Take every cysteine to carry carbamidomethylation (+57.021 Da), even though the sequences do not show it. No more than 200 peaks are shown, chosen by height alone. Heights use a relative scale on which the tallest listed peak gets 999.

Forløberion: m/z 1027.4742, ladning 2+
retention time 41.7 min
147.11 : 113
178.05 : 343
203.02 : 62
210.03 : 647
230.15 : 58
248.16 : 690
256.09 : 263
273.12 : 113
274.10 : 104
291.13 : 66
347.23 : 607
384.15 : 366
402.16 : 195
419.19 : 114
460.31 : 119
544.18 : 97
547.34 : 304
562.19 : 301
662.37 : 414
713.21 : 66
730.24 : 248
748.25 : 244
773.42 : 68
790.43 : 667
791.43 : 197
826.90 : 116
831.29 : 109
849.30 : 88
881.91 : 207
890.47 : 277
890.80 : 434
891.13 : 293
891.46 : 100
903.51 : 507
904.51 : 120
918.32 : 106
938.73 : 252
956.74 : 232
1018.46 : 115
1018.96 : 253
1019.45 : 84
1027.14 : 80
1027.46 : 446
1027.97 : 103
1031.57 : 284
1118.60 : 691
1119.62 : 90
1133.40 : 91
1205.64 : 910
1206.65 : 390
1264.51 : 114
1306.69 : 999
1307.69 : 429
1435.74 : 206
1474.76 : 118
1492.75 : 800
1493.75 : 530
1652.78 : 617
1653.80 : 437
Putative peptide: DGTQCGETSSQIQDSIVTK (prob. 99%)
Mods: only the fixed ones
Precursor mass error: +3.3 ppm
Explained intensity: 74%
Cleavages seen: 16 of 18
Observed mass: 2052.934 Da
Peak assignments: 147.11 y1 | 230.15 y2-H2O | 248.16 y2 | 256.09 b3-H2O | 274.10 b3 | 347.23 y3 | 384.15 b4-H2O | 402.16 b4 | 460.31 y4 | 544.18 b5-H2O | 547.34 y5 | 562.19 b5 | 662.37 y6 | 730.24 b7-H2O | 748.25 b7 | 790.43 y7 | 791.43 y7 M+1 | 826.90 y15²⁺ | 831.29 b8-H2O | 849.30 b8 | 881.91 y16-H2O²⁺ | 903.51 y8 | 904.51 y8 M+1 | 918.32 b9-H2O | 1018.46 p-H2O²⁺ | 1018.96 p-NH3²⁺ | 1031.57 y9 | 1118.60 y10 | 1133.40 b11-H2O | 1205.64 y11 | 1206.65 y11 M+1 | 1264.51 b12 | 1306.69 y12 | 1307.69 y12 M+1 | 1435.74 y13 | 1492.75 y14 | 1493.75 y14 M+1 | 1652.78 y15

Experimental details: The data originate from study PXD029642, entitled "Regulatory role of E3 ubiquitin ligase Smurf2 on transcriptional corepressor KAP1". In terms of species, the sample is from Homo sapiens. Sample conditions: strain: HEK293T; material: cells; genotype: FLAG-KAP1 overexpression. The proteins were cleaved with trypsin. Fragment spectra were generated by HCD and measured on Q Exactive.